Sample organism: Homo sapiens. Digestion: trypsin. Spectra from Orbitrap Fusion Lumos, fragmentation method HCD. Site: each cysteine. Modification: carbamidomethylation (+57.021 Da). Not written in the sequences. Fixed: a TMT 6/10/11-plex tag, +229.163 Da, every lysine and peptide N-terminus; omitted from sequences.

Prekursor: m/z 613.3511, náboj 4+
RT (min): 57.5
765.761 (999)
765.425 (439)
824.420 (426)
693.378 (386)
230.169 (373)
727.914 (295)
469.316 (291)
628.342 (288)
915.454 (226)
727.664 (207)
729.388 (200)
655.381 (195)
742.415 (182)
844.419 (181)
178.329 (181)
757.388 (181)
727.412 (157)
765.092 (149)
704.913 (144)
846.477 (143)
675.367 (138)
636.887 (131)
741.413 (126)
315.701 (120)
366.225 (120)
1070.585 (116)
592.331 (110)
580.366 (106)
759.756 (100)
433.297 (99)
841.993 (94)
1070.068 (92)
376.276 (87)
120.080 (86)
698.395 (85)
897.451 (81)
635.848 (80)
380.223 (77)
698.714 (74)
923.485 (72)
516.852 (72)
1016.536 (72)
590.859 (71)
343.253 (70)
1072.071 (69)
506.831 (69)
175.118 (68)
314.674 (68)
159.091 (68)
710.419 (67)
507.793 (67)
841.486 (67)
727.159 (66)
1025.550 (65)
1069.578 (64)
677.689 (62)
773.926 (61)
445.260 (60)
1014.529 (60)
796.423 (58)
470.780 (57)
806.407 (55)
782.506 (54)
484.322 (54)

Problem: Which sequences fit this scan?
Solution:
#1 IMREPWVEQDKFGK 99%

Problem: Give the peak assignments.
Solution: 120.080 = Imm-F, 159.091 = Imm-W, 230.169 = cleaved tag, 315.701 = b3++, 343.253 = b1, 376.276 = y1, 380.223 = b4++, 433.297 = y2, 469.316 = y4++, 580.366 = y3, 590.859 = y6++, 635.848 = b8++, 655.381 = y7++, 704.913 = y8++, 742.415 = b4-NH3, 757.388 = b10++, 846.477 = y10++, 1025.550 = b6-NH3
Looks chimeric with: QSFTMVADTPENLR (3+, m/z 613.31): 175.118 = y1, 445.260 = b2, 592.331 = b3, 628.342 = y5, 693.378 = b4, 729.388 = y6, 824.420 = b5, 844.419 = y7, 915.454 = y8, 923.485 = b6, 1014.529 = y9